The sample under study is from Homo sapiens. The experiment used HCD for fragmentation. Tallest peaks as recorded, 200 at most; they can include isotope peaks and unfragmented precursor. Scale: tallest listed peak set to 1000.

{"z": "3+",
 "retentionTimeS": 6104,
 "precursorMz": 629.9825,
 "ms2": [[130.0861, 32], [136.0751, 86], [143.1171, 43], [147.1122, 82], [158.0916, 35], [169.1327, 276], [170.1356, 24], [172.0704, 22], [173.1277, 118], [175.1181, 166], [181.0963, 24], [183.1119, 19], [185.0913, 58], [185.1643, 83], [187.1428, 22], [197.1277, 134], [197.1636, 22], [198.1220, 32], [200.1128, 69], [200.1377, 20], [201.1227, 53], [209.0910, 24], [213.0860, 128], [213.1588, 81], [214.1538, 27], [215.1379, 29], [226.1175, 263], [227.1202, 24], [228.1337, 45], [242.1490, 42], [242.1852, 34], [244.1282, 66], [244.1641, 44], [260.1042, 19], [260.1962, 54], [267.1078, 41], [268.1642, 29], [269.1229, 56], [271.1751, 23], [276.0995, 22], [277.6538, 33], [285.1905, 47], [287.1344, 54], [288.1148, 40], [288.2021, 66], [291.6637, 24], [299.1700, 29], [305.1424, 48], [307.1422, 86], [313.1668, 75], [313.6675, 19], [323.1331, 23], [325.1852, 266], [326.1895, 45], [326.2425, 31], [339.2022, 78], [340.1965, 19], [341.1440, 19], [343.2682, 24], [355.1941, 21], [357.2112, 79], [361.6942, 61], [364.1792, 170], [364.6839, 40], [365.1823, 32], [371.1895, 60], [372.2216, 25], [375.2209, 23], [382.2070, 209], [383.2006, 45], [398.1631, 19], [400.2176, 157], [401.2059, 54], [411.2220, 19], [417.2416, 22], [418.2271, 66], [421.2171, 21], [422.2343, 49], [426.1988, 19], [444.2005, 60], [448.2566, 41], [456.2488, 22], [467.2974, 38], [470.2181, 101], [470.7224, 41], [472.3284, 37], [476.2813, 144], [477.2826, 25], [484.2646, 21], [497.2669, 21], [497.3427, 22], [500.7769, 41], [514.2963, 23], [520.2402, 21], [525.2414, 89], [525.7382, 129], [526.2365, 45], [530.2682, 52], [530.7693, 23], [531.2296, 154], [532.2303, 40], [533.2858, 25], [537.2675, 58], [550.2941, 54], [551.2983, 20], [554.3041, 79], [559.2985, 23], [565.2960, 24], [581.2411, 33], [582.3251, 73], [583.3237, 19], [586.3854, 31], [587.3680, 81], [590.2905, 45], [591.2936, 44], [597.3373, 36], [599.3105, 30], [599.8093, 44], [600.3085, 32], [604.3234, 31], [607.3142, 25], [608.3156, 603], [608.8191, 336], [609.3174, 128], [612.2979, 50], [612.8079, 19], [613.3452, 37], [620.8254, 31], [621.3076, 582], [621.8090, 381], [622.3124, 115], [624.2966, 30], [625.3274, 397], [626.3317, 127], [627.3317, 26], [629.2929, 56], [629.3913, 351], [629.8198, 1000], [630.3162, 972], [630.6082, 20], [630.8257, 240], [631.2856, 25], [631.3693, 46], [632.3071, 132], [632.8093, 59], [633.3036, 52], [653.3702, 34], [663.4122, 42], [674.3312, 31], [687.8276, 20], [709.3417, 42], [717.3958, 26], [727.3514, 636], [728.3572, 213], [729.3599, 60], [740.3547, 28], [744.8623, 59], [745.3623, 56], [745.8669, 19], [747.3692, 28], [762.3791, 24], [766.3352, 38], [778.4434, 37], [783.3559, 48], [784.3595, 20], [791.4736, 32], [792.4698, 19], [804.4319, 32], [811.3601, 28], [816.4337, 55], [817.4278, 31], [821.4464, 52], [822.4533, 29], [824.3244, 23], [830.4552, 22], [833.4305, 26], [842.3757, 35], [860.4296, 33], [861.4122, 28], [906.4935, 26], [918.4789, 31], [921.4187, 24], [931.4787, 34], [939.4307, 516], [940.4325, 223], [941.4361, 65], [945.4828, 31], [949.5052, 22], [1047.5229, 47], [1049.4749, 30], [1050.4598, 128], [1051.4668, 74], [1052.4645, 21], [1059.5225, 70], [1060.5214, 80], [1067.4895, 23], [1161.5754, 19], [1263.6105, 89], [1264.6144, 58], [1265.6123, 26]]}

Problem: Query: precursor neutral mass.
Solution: 1886.926 Da. Working: subtract the proton mass 1.00728 from the m/z, then multiply by 3.

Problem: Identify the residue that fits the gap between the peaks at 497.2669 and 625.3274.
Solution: Observed 128.0605, residue mass 128.0586, matched to glutamine (Q).

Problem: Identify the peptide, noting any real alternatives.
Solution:
- [Carbamyl]-DKLPQPVQPDPVSHC[Carbamidomethyl]K (prob. 99%)

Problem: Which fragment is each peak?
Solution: 130.0861 [y1-NH3], 147.1122 [y1], 169.1327 [internal PV-CO], 170.1356 [internal PV-CO isotope], 185.0913 [internal PD-CO], 197.1277 [internal PV], 198.1220 [internal PQ-CO], 200.1377 [internal VQ-CO], 213.0860 [internal PD], 226.1175 [internal PQ], 227.1202 [internal PQ isotope], 228.1337 [internal VQ], 242.1852 [internal KL], 269.1229 [b2-H2O], 287.1344 [b2], 307.1422 [y2], 313.1668 [b5++], 313.6675 [b5++ isotope], 325.1852 [internal QPV], 326.1895 [internal QPV isotope], 339.2022 [internal LPQ], 341.1440 [internal QPD], 361.6942 [b6++], 364.1792 [y6++], 364.6839 [y6++ isotope], 365.1823 [y6++ 2nd isotope], 372.2216 [a3], 382.2070 [b3-H2O], 400.2176 [b3], 421.2171 [internal PVSH], 422.2343 [internal PQPV], 444.2005 [y3], 467.2974 [internal KLPQ], 470.2181 [y8++], 470.7224 [y8++ isotope], 497.2669 [b4], 525.2414 [y9-H2O++], 525.7382 [y9-NH3++], 526.2365 [y9-NH3++ isotope], 531.2296 [y4], 532.2303 [y4 isotope], 537.2675 [internal PVQPD], 550.2941 [internal PQPVQ], 551.2983 [internal PQPVQ isotope], 607.3142 [b5-H2O], 621.3076 [b11-NH3++], 621.8090 [b11-NH3++ isotope], 622.3124 [b11-NH3++ 2nd isotope], 625.3274 [b5], 626.3317 [b5 isotope], 627.3317 [b5 2nd isotope], 632.3071 [y11++], 632.8093 [y11++ isotope], 687.8276 [y12-NH3++], 709.3417 [y6-H2O], 727.3514 [y6], 728.3572 [y6 isotope], 729.3599 [y6 2nd isotope], 744.8623 [y13++], 745.3623 [y13++ isotope], 745.8669 [y13++ 2nd isotope], 821.4464 [b7], 822.4533 [b7 isotope], 842.3757 [y7], 921.4187 [y8-H2O], 939.4307 [y8], 940.4325 [y8 isotope], 941.4361 [y8 2nd isotope], 949.5052 [b8], 1049.4749 [y9-H2O], 1050.4598 [y9-NH3], 1051.4668 [y9-NH3 isotope], 1052.4645 [y9-NH3 2nd isotope], 1067.4895 [y9], 1161.5754 [b10], 1263.6105 [y11], 1264.6144 [y11 isotope], 1265.6123 [y11 2nd isotope]

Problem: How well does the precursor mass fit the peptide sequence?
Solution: The mass error is -2.8 ppm, as the calculated m/z is 629.9842.

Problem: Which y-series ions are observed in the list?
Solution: y1, y2, y3, y4, y6, y7, y8, y9, y11 and y13.